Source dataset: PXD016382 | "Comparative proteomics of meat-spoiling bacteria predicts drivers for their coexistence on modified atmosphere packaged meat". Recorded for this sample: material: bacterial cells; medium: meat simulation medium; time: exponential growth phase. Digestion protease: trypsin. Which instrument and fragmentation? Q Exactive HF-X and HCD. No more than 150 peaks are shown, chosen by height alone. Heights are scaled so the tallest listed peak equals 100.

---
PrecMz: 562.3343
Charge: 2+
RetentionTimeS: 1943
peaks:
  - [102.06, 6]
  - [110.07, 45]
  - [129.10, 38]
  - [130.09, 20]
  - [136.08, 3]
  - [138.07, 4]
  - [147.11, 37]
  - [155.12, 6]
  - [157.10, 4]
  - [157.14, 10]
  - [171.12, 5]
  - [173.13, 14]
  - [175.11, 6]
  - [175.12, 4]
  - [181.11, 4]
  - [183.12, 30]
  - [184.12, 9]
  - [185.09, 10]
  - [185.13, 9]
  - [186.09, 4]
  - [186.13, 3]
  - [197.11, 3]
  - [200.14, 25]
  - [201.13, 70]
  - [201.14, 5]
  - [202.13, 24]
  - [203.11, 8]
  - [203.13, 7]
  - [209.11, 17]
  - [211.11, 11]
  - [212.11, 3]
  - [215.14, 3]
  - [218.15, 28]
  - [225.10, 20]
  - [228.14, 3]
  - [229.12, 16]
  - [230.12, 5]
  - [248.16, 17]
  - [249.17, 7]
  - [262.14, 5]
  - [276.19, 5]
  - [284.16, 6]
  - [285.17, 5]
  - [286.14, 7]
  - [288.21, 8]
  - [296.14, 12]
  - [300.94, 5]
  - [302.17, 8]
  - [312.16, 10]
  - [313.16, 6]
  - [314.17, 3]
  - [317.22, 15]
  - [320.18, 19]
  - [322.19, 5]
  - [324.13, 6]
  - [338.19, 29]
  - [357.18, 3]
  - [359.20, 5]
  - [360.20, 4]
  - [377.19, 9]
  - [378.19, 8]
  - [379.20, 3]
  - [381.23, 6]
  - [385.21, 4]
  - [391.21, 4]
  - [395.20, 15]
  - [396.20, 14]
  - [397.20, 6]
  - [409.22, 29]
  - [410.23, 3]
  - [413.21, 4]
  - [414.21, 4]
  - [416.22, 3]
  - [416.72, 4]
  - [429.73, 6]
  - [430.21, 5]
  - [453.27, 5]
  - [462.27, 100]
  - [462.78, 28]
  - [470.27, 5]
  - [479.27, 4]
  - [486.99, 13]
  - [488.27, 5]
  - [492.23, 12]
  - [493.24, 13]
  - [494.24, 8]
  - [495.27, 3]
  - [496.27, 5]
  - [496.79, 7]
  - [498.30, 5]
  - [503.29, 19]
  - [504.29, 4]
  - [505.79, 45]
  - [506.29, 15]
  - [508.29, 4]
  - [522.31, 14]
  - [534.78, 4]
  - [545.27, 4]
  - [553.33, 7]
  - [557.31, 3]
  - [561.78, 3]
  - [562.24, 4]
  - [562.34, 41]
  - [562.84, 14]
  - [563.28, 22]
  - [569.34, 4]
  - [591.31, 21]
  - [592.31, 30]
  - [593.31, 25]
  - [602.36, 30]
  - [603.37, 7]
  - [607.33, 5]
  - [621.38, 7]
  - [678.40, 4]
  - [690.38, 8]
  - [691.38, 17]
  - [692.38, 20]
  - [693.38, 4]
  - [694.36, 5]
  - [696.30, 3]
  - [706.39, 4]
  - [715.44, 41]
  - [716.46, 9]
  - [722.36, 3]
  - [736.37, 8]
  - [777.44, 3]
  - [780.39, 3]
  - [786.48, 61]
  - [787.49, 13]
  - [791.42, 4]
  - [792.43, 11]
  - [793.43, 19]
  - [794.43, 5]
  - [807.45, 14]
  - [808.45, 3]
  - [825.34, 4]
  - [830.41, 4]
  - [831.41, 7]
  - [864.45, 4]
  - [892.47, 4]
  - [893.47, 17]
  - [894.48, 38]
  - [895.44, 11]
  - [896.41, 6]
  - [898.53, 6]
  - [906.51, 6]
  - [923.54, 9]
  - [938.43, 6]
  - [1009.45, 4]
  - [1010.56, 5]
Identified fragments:
y1	147.11
y2	218.15
y3	317.22
y5	503.29
y6	602.36
y7	715.44
y8	786.48
y9	923.54
y9²⁺	462.27
y10²⁺	505.79
b2	201.13
b3	338.19
b4	409.22
b5	522.31
b6	621.38
b7	678.40
b8	807.45
b9	906.51
y1-H2O	129.10
y1-NH3	130.09
y2-H2O	200.14
y9-H2O²⁺	453.27
y10-H2O²⁺	496.79
b2-H2O	183.12
b3-H2O	320.18
b4-H2O	391.21
a2	173.13
a4	381.23
parent-H2O²⁺	553.33
internal VG	157.10
internal AI-CO	157.14
internal VA	171.12
internal HA-CO	181.11
internal AI	185.13
internal SH-CO	197.11
internal HA	209.11
internal EV-H2O	211.11
internal SH	225.10
internal EV	229.12
internal VGE	286.14
internal SHA	296.14
internal HAI	322.19
internal GEVA	357.18
internal VGEV	385.21
E immonium	102.06
H immonium	110.07
b2-H2O isotope	184.12
y2-H2O isotope	201.14
b2 isotope	202.13
internal EV-H2O isotope	212.11
internal EV isotope	230.12
b4 isotope	410.23
y9²⁺ isotope	462.78
y5 isotope	504.29
y10²⁺ isotope	506.29
y6 isotope	603.37
y8 isotope	787.49
Sequence: ISHAIVGEVAK, probability 99%
Mods: none | Molecular formula: C50H86N14O15 | Precursor mass error: +12.7 ppm | Intensity explained: 58% | Bond coverage: 10 of 10 | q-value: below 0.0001 | Precursor neutral mass: 1122.654 Da